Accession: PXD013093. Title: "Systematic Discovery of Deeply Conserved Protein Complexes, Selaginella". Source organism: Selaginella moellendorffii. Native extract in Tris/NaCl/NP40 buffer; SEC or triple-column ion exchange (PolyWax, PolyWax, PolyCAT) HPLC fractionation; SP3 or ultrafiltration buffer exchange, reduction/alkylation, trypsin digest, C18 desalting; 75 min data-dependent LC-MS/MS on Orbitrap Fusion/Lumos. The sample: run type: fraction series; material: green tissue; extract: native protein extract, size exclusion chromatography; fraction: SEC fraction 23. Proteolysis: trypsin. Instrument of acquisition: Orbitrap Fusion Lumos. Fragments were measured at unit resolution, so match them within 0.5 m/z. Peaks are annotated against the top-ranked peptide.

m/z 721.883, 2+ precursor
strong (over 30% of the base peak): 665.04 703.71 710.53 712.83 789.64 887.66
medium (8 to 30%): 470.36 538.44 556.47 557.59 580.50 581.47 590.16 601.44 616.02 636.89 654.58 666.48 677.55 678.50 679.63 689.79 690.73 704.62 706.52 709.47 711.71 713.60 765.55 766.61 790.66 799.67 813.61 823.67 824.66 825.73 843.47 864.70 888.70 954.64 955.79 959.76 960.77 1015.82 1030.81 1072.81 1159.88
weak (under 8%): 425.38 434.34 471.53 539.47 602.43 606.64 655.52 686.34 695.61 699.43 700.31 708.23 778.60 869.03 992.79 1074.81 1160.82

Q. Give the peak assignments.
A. [(538.44, "b7-H2O"), (539.47, "b7-H2O iso1"), (556.47, "b7"), (580.50, "y12++"), (677.55, "y6"), (712.83, "parent-H2O++"), (887.66, "y8"), (888.70, "y8 iso1"), (1015.82, "y10"), (1072.81, "y11"), (1159.88, "y12"), (1160.82, "y12 iso1")]

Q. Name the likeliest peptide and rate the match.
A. GLLSGGAPLSADTQR [99%]

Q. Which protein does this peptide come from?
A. AMP-dependent synthetase/ligase domain-containing protein (SELMODRAFT_97046, D8RNG6), residues 433 to 447 (other genes whose proteins hold it: 1).

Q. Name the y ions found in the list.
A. y6, y8, y10, y11 and y12.

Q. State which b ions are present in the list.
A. b7.